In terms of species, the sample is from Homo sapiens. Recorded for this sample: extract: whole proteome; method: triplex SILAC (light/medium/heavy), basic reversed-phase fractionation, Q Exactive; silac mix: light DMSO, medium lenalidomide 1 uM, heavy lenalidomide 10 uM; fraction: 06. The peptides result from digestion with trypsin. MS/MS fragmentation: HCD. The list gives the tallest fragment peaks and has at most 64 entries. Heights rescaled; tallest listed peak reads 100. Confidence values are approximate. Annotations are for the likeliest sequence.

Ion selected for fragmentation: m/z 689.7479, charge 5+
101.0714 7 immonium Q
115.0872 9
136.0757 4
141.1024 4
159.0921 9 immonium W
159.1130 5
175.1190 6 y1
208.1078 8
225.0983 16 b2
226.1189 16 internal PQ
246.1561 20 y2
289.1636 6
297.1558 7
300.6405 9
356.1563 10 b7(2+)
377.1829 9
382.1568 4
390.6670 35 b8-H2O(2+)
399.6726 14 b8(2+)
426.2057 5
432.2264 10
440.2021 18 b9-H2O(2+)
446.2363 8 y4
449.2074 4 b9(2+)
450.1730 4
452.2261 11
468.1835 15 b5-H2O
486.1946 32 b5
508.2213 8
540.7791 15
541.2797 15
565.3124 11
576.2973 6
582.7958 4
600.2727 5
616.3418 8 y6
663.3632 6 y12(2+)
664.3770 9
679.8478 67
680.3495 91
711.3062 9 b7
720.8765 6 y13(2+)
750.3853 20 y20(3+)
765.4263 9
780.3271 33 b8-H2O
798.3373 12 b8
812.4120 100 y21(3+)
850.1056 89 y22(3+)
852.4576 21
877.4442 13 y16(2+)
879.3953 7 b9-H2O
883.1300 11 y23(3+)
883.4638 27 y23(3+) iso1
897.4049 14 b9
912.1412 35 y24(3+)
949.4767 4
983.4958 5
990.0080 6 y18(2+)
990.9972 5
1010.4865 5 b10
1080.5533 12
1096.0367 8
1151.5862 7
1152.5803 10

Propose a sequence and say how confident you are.
SHSSSPQSVLWNRPQPSEDRLPSQQGLAEAR
ID confidence: 0.99

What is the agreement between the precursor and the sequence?
m/z (calc) = 689.7459; error = +2.9 ppm.